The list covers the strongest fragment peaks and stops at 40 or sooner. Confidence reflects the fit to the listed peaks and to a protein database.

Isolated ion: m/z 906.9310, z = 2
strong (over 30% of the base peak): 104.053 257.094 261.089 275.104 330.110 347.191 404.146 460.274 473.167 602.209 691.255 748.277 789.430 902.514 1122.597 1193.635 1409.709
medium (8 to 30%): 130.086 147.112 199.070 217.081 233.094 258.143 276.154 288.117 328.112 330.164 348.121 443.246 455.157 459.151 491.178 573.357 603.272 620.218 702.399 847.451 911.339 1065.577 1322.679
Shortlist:
1. (+42.01)-TMESEAGYLSELLAEK (confidence 0.99)
Modified residues: acetylation on the N-terminus
Formula: C78H125N17O30S
Mass error: -1.4 ppm
Cleavages seen: 14 of 15
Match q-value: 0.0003
Protein match: KH domain-containing, RNA-binding, signal transduction-associated protein 2-like isoform X1 (LOC116292631, A0A6P8HJ11)
Ion assignments:
104.053	M immonium
130.086	y1-NH3
147.112	y1
199.070	internal ES-H2O
217.081	internal ES
233.094	internal ME-CO
257.094	b2-H2O
258.143	y2-H2O
261.089	internal ME
275.104	b2
276.154	y2
288.117	internal SEA
330.110	internal MES-H2O
330.164	y3-NH3
347.191	y3
348.121	internal MES
404.146	b3
443.246	y4-NH3
460.274	y4
473.167	b4-H2O
491.178	b4
573.357	y5
602.209	b5-H2O
620.218	b5
691.255	b6
702.399	y6
748.277	b7
789.430	y7
902.514	y8
911.339	b8
1065.577	y9
1122.597	y10
1193.635	y11
1322.679	y12
1409.709	y13

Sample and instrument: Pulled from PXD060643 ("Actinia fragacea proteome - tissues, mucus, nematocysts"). The origin of the sample is Actinia fragacea. Conditions of this sample: extract: SDT buffer protein extract, trypsin digest. Protease for the digest: trypsin. Acquired on Q Exactive HF.